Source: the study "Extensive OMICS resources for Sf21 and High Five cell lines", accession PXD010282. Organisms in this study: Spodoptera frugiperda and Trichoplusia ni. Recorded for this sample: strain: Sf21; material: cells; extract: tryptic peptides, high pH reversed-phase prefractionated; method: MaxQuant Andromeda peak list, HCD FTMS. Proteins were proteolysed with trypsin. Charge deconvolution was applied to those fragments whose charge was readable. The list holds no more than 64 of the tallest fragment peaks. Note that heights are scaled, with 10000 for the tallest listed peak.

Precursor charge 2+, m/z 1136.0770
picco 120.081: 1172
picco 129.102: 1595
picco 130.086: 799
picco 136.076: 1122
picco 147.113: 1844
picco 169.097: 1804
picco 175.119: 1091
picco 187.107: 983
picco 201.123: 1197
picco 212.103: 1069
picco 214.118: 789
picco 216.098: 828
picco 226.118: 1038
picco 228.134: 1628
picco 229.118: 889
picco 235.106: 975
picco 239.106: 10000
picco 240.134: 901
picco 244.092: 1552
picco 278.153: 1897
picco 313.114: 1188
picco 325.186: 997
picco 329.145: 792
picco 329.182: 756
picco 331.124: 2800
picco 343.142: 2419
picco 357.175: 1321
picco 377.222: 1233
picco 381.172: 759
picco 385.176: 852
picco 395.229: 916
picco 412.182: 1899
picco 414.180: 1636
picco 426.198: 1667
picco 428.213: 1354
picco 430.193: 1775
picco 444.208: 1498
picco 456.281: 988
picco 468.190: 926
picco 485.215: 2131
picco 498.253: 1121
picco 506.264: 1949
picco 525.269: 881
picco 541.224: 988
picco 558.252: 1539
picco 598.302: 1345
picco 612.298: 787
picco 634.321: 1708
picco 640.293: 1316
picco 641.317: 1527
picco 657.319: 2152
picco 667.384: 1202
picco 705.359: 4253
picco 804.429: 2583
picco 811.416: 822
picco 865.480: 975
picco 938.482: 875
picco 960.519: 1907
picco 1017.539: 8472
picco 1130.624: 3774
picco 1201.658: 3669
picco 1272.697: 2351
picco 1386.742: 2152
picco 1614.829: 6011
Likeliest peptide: VSAGDLNPMNAAIGGVVAQEVMK
Match probability: 99%
Modifications: none
Monoisotopic mass: 2270.1399 Da
Precursor mass error: -0.2 ppm
Share of listed intensity explained: 70%
Cleavages seen: 16 of 22
Protein match: E1 ubiquitin-activating enzyme (LOC118269427, A0A2H1X2R9)
Protein positions: 379-401
Observed mass: 2270.139 Da
Residues whose order the peaks leave open: V1-S2, A3-D5, L6-N7, P8-M9, G15-V16
Peak annotations: y10 at 1017.539, y16 at 1614.829, y6 at 705.359, y11 at 1130.624, y12 at 1201.658, internal SAGD at 331.124, y7 at 804.429, internal NPM at 343.142, y13 at 1272.697, b7 at 657.319, y14 at 1386.742, internal PMNAA at 485.215, y4 at 506.264, y9 at 960.519, b5-H2O at 412.182, y2 at 278.153, y1 at 147.113, b2-H2O at 169.097, b5 at 430.193, y5 at 634.321, internal PMNA at 414.180, internal LN at 228.134, y1-H2O at 129.102, internal AGD at 244.092, internal VAQE at 428.213, internal PMNAAI at 598.302, internal QEV at 357.175, b7-NH3 at 640.293, y3 at 377.222, internal DL-CO at 201.123, internal NP at 212.103, internal LNP at 325.186, b2 at 187.107, b3-H2O at 240.134, internal DL at 229.118, b6-H2O at 525.269, internal SAG at 216.098, y1-NH3 at 130.086, internal AQE at 329.145, internal GGV at 214.118